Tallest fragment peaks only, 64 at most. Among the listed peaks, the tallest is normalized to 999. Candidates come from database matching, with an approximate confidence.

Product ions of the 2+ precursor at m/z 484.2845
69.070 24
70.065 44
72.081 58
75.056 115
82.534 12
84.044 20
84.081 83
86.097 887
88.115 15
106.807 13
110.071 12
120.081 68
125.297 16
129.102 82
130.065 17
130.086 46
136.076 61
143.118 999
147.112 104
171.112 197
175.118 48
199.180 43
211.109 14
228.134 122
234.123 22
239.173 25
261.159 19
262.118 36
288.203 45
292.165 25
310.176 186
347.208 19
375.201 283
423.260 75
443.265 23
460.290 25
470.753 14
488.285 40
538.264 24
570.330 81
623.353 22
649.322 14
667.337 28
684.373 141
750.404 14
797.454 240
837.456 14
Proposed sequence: GILNFLYK
Probability: 0.99
Calculated mass: 966.5539 Da
Precursor mass error: +0.6 ppm
Explained intensity: 85%
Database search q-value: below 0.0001
Protein: DNA topoisomerase 4 subunit A (parC, A0ABN3ZB44)
Neutral mass: 966.554 Da
Identified fragments:
69.070 24 unknown
70.065 44 unknown
72.081 58 unknown
75.056 115 unknown
82.534 12 unknown
84.044 20 unknown
84.081 83 imm(K-NH3)
86.097 887 imm(L/I)
88.115 15 unknown
106.807 13 unknown
110.071 12 unknown
120.081 68 imm(F)
125.297 16 unknown
129.102 82 y1-H2O+
130.065 17 unknown
130.086 46 y1-NH3+
136.076 61 imm(Y)
143.118 999 a2+
147.112 104 y1+
171.112 197 b2+
175.118 48 unknown
199.180 43 unknown
211.109 14 unknown
228.134 122 int LN
234.123 22 int NF-CO
239.173 25 unknown
261.159 19 int FL
262.118 36 int NF
288.203 45 unknown
292.165 25 y2-H2O+
310.176 186 y2+
347.208 19 unknown
375.201 283 int LNF
423.260 75 y3+
443.265 23 unknown
460.290 25 unknown
470.753 14 unknown
488.285 40 int ILNF
538.264 24 int NFLY
570.330 81 y4+
623.353 22 unknown
649.322 14 unknown
667.337 28 unknown
684.373 141 y5+
750.404 14 unknown
797.454 240 y6+
837.456 14 unknown

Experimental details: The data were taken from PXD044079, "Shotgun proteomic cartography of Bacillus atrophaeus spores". The sample was sourced from Bacillus atrophaeus ATCC 9372. Sample conditions: strain: ATCC 9372; material: spores; extract: SDS-PAGE single band, trypsin digest. Cleaved with trypsin. Spectrometer: Q Exactive HF.